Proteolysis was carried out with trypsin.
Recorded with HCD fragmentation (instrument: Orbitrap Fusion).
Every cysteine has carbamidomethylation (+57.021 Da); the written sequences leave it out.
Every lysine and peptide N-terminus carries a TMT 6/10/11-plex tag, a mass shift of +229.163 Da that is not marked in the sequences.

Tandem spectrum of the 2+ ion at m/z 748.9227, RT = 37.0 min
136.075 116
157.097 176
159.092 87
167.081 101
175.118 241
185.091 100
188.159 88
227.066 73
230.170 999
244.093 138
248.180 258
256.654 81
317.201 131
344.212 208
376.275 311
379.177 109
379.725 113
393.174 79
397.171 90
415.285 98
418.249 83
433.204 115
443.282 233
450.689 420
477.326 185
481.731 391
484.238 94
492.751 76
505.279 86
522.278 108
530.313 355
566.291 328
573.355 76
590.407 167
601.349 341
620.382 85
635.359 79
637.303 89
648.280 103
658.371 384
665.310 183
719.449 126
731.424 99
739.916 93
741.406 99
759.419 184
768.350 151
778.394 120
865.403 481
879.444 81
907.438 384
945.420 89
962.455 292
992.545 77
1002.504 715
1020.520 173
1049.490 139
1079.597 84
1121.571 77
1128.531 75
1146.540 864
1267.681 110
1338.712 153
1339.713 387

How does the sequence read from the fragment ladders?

The 2+ precursor at m/z 748.9227 corresponds to a neutral mass of 1495.831 Da.

y ions, from the C-terminus, starting at water plus a proton (19.018):
y1 376.275: +357.257 = K(+229.16)
y2 477.326: +101.051 = T
y3 590.407: +113.081 = L/I
y4 719.449: +129.042 = E
y(n) 1079.597: +360.148 = a gap, left open
From the end of the y ladder to the whole peptide (MH+): 417.24 = a gap that could be G + M, or S + T, after taking off the terminal +229.16

b ions, from the N-terminus, starting at a proton (1.007):
b1 317.201: +316.194 = S with the terminal +229.16
b2 418.249: +101.048 = T
b3 505.279: +87.030 = S
b4 665.310: +160.031 = C(+57.02)
b5 778.394: +113.084 = L/I
b6 907.438: +129.044 = E
b7 1020.520: +113.082 = L/I
b8 1121.571: +101.051 = T
Subtracting water and the last b ion from MH+: 357.26 = K(+229.16)

The matched peptide reads STSCLELTK and has a calculated mass of 1495.832 Da. Note that the steps do not separate L from I.

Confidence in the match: confident
Interpreted peaks:
376.275 y1
477.326 y2
590.407 y3
719.449 y4
1079.597 y7
317.201 b1
418.249 b2
505.279 b3
665.310 b4
778.394 b5
907.438 b6
1020.520 b7
1121.571 b8
1002.504 b7-H2O
879.444 a6
739.916 precursor-H2O²⁺
230.170 cleaved tag